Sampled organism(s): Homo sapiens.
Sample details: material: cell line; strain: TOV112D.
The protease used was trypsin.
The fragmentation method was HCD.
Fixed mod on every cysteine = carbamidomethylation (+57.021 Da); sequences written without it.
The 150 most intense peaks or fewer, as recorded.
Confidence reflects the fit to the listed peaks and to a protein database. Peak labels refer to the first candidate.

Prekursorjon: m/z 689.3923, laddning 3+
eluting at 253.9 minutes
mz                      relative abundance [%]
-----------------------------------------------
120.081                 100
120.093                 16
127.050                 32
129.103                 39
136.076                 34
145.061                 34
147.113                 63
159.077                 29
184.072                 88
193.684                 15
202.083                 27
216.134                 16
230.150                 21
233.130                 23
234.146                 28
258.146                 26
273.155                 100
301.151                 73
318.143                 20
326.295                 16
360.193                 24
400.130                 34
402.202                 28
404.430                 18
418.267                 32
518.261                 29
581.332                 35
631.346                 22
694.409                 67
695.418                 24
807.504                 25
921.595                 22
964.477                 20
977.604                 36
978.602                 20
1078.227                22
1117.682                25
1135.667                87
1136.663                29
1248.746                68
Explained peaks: 273.155 -> a3; 184.072 -> b2-H2O; 1135.667 -> y11; 301.151 -> b3; 1248.746 -> y12; 694.409 -> y6; 147.113 -> y1; 129.103 -> y1-H2O; 977.604 -> y9; 581.332 -> y5; 145.061 -> b1; 136.076 -> imm(Y); 418.267 -> y4; 1136.663 -> y11 13C; 159.077 -> internal TG; 402.202 -> b4; 234.146 -> y2; 202.083 -> b2; 258.146 -> internal GVT; 807.504 -> y7; 1117.682 -> y11-H2O; 360.193 -> internal PYV; 695.418 -> y6 13C; 631.346 -> internal PYVLGT; 318.143 -> internal GPY; 978.602 -> y9 13C; 216.134 -> y2-H2O
Candidate: (carb)-TGVTGPYVLGTGLILYALSK, confident
Elemental formula: C96H156N22O28 | Error: +4.4 ppm | Share of listed intensity explained: 75% | Protein match: ATP synthase peripheral stalk subunit b, mitochondrial (ATP5PB, P24539) | Position in protein: 71-90 | Species: Homo sapiens | Order not shown by the fragments: G5-V8, G10-T11, G12-L13, A17-L18